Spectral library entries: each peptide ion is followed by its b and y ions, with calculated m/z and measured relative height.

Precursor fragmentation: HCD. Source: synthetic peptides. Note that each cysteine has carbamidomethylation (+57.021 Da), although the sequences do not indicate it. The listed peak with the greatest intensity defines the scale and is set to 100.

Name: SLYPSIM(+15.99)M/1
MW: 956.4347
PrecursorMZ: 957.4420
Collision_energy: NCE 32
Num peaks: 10
201.123 10 b2
297.094 48 y2
364.187 13 b3
410.178 20 y3
461.239 5 b4
497.210 5 y4
548.271 2 b5
594.263 100 y5
661.356 2 b6
757.326 14 y6

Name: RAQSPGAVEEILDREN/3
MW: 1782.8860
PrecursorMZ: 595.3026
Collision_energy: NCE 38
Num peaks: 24
133.061 29 y1
262.103 3 y2
299.159 3 b6(2+)
334.677 7 b7(2+)
356.204 7 b3
384.212 6 b8(2+)
418.204 27 y3
443.236 14 b4
448.733 4 b9(2+)
533.231 37 y4
594.299 2 y10(2+)
597.310 49 b6
646.315 67 y5
668.347 100 b7
759.400 30 y6
761.902 6 b14(2+)
767.416 33 b8
826.424 3 b15(2+)
888.442 23 y7
896.458 24 b9
1017.485 23 y8
1025.501 32 b10
1116.553 3 y9
1138.585 3 b11

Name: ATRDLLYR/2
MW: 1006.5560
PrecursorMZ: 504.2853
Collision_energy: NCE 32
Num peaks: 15
173.092 15 b2
175.119 100 y1
222.614 1 b4(2+)
329.193 15 b3
338.182 24 y2
418.243 11 y6(2+)
444.220 50 b4
451.266 25 y3
468.767 10 y7(2+)
557.304 26 b5
564.350 70 y4
670.388 91 b6
679.377 63 y5
833.452 52 b7
835.478 1 y6

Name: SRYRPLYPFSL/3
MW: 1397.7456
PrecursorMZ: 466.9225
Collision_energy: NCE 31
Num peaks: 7
132.102 47 y1
219.134 28 y2
387.224 16 b6(2+)
468.756 100 b7(2+)
517.283 46 b8(2+)
590.817 65 b9(2+)
634.333 37 b10(2+)

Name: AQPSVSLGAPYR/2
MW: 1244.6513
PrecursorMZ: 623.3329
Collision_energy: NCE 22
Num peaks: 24
175.119 1 y1
200.103 28 b2
297.156 1 b3
338.182 1 y2
382.208 1 y7(2+)
384.188 1 b4
431.743 1 y8(2+)
435.235 3 y3
475.259 1 y9(2+)
483.256 1 b5
506.272 2 y4
523.785 100 y10(2+)
563.294 7 y5
570.288 1 b6
587.814 1 y11(2+)
676.378 2 y6
683.372 1 b7
740.394 1 b8
763.410 6 y7
811.431 1 b9
862.478 1 y8
949.510 1 y9
1046.563 30 y10
1071.547 1 b11

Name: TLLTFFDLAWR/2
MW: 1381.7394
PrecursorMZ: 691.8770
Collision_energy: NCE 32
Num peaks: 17
175.119 13 y1
215.139 100 b2
328.223 12 b3
361.198 9 y2
404.211 1 y6(2+)
429.271 6 b4
432.235 10 y3
477.745 1 y7(2+)
545.319 34 y4
660.346 18 y5
723.408 1 b6
807.415 34 y6
838.435 1 b7
954.483 34 y7
1055.531 51 y8
1168.615 32 y9
1281.699 1 y10

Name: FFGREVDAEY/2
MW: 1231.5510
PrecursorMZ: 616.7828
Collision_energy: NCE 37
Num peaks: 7
182.081 100 y1
508.267 9 b4
637.309 10 b5
851.405 81 b7
922.442 21 b8
938.421 16 y8
1051.484 13 b9

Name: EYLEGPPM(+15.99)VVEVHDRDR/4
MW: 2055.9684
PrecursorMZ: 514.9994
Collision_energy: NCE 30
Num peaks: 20
175.119 13 y1
223.627 3 y3(2+)
293.113 10 b2
399.204 8 y6(2+)
406.197 3 b3
446.247 4 y3
456.894 16 y11(3+)
463.726 20 y7(2+)
489.245 70 y12(3+)
508.253 13 y13(3+)
513.260 42 y8(2+)
562.794 52 y9(2+)
592.261 6 b5
636.312 20 y10(2+)
684.838 100 y11(2+)
689.314 4 b6
698.333 1 y5
733.364 7 y12(2+)
761.875 20 y13(2+)
826.396 8 y14(2+)

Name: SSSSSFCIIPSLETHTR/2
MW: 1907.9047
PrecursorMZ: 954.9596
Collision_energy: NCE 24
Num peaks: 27
175.071 1 b2
175.119 1 y1
276.167 1 y2
413.226 1 y3
436.167 1 b5
514.273 3 y4
583.236 2 b6
643.316 4 y5
663.845 1 y11(2+)
737.380 3 y12(2+)
743.266 4 b7
756.400 1 y6
780.896 2 y13(2+)
824.412 3 y14(2+)
843.432 2 y7
856.351 8 b8
867.928 5 y15(2+)
940.485 100 y8
969.435 11 b9
1053.569 25 y9
1066.487 1 b10
1166.653 11 y10
1326.683 15 y11
1473.752 5 y12
1560.784 2 y13
1633.753 1 b15
1734.800 1 b16

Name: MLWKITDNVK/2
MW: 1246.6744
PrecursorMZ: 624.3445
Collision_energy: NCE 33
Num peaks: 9
147.113 100 y1
245.132 21 b2
360.224 26 y3
502.282 44 y8(2+)
576.299 37 y5
689.383 68 y6
817.478 84 y7
1003.557 82 y8
1116.641 21 y9